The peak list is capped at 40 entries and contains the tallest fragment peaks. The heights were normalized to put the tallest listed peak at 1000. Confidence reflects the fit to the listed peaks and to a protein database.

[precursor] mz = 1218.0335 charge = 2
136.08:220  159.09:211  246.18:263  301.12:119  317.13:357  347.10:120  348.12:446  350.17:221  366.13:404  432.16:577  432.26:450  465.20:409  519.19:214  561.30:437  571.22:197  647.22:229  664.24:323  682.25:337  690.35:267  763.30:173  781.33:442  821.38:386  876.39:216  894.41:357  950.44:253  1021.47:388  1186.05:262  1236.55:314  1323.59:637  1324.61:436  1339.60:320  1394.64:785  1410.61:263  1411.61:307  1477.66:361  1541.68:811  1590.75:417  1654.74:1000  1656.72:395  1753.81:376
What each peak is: y2 (246.18), y3 (432.26), y4 (561.30), y5 (690.35), y6 (821.38), y7 (950.44), y8 (1021.47), y10 (1236.55), y11 (1323.59), y12 (1394.64), y13 (1541.68), y14 (1654.74), y15 (1753.81), b3 (317.13), b4 (432.16), b5 (519.19), b6 (682.25), b7 (781.33), b8 (894.41), y13-CH4SO (1477.66), y14-CH4SO (1590.75), b6-H2O (664.24), b7-H2O (763.30), b8-H2O (876.39), GQD internal (301.12), DSY-H2O internal (348.12), SYV internal (350.17), DSY internal (366.13), DSYV internal (465.20), Y immonium (136.08), W immonium (159.09)
Candidate: MGQDSYVLM[Oxidation]ASSQAEMEEWVK
Est. probability: 99%
Modifications: oxidation on M9
Elemental formula: C103H159N25O37S3
Matched intensity: 83%
Backbone bonds with an ion: 16 of 20
Protein match: Rho GTPase-activating protein 25 (ARHGAP25, P42331)
Position in protein: 124-144
Species: Homo sapiens
Measured neutral mass: 2434.052 Da
Order not shown by the fragments: M1-Q3, S12-Q13, V20-K21

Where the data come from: Material from Homo sapiens was analysed. The peptides come from proteins digested with trypsin. Ion dissociation was performed by HCD.